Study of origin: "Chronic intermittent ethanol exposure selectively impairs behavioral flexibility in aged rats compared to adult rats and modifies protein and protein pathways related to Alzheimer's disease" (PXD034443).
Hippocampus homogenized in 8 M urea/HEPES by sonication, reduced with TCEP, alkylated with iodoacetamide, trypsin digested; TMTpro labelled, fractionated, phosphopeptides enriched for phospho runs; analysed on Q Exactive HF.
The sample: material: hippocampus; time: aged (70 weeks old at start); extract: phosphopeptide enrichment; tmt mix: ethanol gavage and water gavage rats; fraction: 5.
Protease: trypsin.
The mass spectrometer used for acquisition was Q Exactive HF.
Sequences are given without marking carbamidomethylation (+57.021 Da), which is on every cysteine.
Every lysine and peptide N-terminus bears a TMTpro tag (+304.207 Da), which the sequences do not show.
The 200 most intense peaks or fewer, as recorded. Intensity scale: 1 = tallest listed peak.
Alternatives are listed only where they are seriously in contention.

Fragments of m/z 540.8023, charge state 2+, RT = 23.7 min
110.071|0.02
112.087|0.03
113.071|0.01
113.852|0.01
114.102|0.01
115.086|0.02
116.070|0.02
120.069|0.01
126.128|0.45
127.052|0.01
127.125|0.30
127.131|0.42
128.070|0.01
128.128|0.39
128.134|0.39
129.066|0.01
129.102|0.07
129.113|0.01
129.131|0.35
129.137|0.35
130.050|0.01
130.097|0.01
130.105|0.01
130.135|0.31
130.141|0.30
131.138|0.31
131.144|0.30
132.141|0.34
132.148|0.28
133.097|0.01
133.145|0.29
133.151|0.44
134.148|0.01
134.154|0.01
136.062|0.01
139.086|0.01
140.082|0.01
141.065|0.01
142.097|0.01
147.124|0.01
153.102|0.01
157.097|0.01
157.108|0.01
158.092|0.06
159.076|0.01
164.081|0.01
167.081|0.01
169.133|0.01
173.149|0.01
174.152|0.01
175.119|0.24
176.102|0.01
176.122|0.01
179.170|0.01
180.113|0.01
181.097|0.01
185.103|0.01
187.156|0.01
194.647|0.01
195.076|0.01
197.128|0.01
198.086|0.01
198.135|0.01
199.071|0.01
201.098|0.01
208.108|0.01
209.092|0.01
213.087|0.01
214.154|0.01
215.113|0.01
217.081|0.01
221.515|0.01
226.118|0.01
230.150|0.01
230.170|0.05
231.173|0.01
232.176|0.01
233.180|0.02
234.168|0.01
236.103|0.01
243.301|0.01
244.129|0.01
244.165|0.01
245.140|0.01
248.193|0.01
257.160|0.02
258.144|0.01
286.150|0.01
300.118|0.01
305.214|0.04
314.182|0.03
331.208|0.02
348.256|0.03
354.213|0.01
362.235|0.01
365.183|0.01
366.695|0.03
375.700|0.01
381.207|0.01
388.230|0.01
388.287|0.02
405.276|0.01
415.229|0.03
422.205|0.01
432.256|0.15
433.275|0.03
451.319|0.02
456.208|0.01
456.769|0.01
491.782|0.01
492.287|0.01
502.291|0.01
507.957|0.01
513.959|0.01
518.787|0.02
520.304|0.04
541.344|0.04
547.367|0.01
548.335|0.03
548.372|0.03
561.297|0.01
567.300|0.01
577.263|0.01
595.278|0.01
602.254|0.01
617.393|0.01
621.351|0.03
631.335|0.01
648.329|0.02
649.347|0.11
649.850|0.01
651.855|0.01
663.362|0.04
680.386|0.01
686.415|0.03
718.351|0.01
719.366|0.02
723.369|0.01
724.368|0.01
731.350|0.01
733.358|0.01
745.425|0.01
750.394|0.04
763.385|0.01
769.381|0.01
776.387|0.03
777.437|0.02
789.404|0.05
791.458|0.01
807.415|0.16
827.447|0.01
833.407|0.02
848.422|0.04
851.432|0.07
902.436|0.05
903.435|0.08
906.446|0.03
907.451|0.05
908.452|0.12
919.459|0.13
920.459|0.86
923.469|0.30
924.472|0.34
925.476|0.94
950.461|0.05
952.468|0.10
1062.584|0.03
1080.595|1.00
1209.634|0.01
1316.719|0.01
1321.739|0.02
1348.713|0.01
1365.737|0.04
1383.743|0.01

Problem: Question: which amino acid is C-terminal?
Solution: Arginine [R].

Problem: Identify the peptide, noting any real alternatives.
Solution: GASETGVR
Conf.: 99%

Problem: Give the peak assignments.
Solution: 112.087 imm(R-NH3) | 126.128 tag reporter | 127.125 tag reporter | 127.131 tag reporter | 128.128 tag reporter | 128.134 tag reporter | 129.113 imm(R) | 129.131 tag reporter | 129.137 tag reporter | 130.135 tag reporter | 130.141 tag reporter | 131.138 tag reporter | 131.144 tag reporter | 132.141 tag reporter | 132.148 tag reporter | 133.145 tag reporter | 133.151 tag reporter | 134.148 tag reporter | 134.154 tag reporter | 157.108 y1-H2O | 158.092 y1-NH3 | 175.119 y1 | 176.122 y1+i | 257.160 y2-NH3 | 305.214 intact tag | 314.182 y3-NH3 | 331.208 y3 | 362.235 b1 | 405.276 a2 | 415.229 y4-NH3 | 432.256 y4 | 433.275 b2 | 502.291 b3-H2O | 520.304 b3 | 561.297 y5 | 621.351 a4 | 631.335 b4-H2O | 648.329 y6 | 649.347 b4 | 719.366 y7 | 750.394 b5 | 789.404 b6-H2O | 807.415 b6 | 1080.595 p

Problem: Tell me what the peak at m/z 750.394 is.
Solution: m/z 750.394 is labelled b5, which refers to the first 5 residues (GASET), charge 1+.

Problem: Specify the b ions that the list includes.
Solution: b1, b2, b3, b4, b5 and b6.

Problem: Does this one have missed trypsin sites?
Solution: It has none.